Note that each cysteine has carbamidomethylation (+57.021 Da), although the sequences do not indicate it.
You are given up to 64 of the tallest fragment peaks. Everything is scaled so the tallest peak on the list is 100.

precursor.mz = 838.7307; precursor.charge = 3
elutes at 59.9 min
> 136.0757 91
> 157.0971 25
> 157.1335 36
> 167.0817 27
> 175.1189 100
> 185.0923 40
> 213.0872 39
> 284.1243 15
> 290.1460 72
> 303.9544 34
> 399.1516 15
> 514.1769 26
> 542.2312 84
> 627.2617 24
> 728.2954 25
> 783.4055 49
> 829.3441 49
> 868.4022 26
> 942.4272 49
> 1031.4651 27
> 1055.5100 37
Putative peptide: LPDADDIQYPSMLLLTADHDDR 90%
Modifications: none | Bonds covered: 10 of 21 | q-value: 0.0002 | Taxon: Equus caballus | Neutral mass: 2513.170 Da | Order not shown by the fragments: L1-D6, I7-Q8, P10-L13, A17-D18, H19-D20
Peaks accounted for:
* 136.0757 = imm(Y)
* 157.0971 = internal PS-CO
* 167.0817 = internal PS-H2O
* 175.1189 = y1
* 185.0923 = internal PS
* 213.0872 = internal PD
* 284.1243 = internal PDA
* 290.1460 = y2
* 399.1516 = internal PDAD
* 514.1769 = internal PDADD
* 542.2312 = y4
* 627.2617 = b6
* 728.2954 = y6
* 829.3441 = y7
* 868.4022 = b8
* 942.4272 = y8
* 1031.4651 = b9
* 1055.5100 = y9

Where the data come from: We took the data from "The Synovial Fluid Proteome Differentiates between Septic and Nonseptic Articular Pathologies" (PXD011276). Organism of origin: Equus caballus. The study profiles the equine synovial fluid proteome to find protein markers that separate septic from non-septic joint disease, and osteoarthritis from osteochondrosis. Synovial fluid from clinically diagnosed horses and from healthy abattoir joints was compared by label-free quantitative proteomics. The runs here cover the healthy, osteoarthritis and osteochondrosis groups. Sample details: material: synovial fluid; health: healthy; collection: post mortem, abattoir; extract: ProteoMiner low-abundance protein enrichment, on-bead tryptic digest. Protease used: trypsin. Acquisition instrument: Q Exactive.